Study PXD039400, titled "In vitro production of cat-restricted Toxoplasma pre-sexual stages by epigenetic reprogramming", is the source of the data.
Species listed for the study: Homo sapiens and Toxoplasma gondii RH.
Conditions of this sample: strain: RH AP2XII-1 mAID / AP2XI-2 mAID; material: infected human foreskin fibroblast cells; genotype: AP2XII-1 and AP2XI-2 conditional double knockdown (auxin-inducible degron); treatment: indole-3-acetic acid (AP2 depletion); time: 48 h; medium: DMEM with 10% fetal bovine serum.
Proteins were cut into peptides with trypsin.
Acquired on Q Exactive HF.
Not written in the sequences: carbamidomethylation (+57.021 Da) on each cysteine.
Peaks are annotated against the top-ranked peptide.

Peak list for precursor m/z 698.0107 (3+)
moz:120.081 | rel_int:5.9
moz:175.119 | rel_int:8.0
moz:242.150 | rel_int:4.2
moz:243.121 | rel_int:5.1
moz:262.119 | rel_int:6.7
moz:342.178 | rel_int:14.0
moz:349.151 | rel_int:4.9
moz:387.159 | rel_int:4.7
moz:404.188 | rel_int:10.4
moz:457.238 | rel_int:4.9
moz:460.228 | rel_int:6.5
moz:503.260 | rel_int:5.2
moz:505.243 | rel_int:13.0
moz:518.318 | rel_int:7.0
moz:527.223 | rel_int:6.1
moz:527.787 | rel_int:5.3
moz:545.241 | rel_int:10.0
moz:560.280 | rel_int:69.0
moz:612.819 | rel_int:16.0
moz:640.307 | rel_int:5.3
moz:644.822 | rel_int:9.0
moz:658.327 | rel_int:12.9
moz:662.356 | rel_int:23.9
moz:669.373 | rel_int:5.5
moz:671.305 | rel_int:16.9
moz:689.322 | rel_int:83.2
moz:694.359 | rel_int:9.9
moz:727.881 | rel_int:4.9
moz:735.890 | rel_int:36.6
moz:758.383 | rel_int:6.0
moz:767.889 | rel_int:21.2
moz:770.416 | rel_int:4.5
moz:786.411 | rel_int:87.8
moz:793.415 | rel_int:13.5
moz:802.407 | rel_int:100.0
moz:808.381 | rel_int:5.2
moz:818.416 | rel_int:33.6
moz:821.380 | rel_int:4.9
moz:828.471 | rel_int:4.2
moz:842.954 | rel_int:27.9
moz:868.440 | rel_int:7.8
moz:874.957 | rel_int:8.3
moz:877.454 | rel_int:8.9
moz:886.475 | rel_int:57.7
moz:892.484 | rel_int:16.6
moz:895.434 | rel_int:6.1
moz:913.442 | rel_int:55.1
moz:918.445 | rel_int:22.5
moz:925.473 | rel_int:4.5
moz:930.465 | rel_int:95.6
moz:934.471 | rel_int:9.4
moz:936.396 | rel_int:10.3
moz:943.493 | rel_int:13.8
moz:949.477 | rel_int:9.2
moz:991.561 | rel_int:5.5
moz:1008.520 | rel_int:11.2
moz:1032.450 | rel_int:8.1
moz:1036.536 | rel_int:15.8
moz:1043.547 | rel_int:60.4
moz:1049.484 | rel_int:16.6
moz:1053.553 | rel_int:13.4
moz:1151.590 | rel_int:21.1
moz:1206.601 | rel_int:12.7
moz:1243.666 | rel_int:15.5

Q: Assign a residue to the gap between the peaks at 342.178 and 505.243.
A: Observed 163.065, residue mass 163.063, matched to tyrosine (Y).

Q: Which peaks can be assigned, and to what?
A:
175.119,y1 +R
404.188,y3 +ND
503.260,y4 +V
560.280,y5 +G
802.407,y7 +LE
930.465,y8 +Q
1043.547,y9 +L
1243.666,y11 +SL
342.178,b3 +VNQ
505.243,b4 +Y
689.322,b6 +PS
936.396,b8 +CS
1049.484,b9 +L
387.159,y3-17
913.442,y8-17
1032.450,b9-17
242.150,int LQ
545.241,int PSCSL
658.327,int PSCSLL

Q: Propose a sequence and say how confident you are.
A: VNQYPSCSLLQLEGVNDR
Estimated confidence: 99%

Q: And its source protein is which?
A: 60s ribosomal protein L33-A, putative (BN1205_002620, B9PR43, Toxoplasma gondii), residues 26 to 43.

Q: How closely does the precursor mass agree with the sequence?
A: The calculated value is m/z 698.0091, and the resulting error is +2.3 ppm.

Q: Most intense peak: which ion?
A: m/z 802.407 is labelled y7, which refers to the last 7 residues (LEGVNDR), charge 1+.

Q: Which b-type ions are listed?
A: b3, b4, b6, b8 and b9.